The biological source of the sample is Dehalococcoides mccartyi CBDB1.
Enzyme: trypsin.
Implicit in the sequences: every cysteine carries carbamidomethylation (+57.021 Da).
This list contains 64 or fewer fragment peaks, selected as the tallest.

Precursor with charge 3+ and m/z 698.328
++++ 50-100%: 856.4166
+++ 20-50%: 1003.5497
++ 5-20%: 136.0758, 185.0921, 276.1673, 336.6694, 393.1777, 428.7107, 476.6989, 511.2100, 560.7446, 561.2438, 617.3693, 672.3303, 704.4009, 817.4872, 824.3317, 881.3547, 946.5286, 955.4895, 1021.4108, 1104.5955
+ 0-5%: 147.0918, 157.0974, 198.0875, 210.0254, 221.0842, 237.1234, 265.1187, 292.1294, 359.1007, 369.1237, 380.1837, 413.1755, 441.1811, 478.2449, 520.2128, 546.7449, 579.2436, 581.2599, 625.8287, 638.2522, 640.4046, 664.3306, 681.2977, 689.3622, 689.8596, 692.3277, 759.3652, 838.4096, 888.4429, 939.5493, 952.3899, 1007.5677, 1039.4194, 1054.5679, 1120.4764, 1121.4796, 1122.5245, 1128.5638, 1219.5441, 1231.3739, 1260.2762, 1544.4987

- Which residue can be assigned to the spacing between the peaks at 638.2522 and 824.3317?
  The peaks are 186.0795 apart, matching tryptophan (W) with residue mass 186.0793.

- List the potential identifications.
  IM[+15.9949]M[+15.9949]ETWGASVVPSPSPDTR
Reliability: very high, 99%

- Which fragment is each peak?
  [(157.0974, "int. PS-28"), (185.0921, "int. PS"), (276.1673, "y2"), (336.6694, "y6^2+"), (380.1837, "y7^2+"), (428.7107, "y8^2+"), (478.2449, "y9^2+"), (581.2599, "int. PSPSPD"), (638.2522, "b5"), (672.3303, "y6"), (692.3277, "precursor-18^3+"), (759.3652, "y7"), (824.3317, "b6"), (838.4096, "y8-18"), (856.4166, "y8"), (881.3547, "b7"), (952.3899, "b8"), (955.4895, "y9"), (1021.4108, "b9-18"), (1039.4194, "b9"), (1120.4764, "b10-18"), (1121.4796, "b10-18 M+1"), (1219.5441, "b11-18")]
Probable second peptide in the scan: GAYTGEISPLM[+15.9949]LK (2+, m/z 698.36): b3 292.1294, b4 393.1777, b6 579.2436, y5 617.3693, y6 704.4009, y7 817.4872, y8 946.5286, y9 1003.5497, y10 1104.5955